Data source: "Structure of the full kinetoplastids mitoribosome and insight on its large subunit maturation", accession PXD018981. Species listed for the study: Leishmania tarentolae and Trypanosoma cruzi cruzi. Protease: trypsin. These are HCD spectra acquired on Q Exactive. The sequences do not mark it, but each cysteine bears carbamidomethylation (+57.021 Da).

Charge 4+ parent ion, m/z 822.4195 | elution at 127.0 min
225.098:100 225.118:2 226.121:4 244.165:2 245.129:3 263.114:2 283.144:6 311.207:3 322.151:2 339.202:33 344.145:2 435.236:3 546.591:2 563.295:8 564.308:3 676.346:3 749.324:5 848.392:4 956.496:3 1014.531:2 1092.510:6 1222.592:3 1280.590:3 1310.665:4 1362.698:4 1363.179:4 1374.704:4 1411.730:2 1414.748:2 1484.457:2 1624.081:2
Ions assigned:
ion	m/z
y16^2+	956.496
y23^2+	1362.698
b2	225.098
b3	322.151
b4	435.236
b5	563.295
int. QP	226.121
int. PLQ	339.202
int. PQFGFV	676.346
Top candidate: SHPLQPQFGFVHALPTDNRDAIVQQWER - weak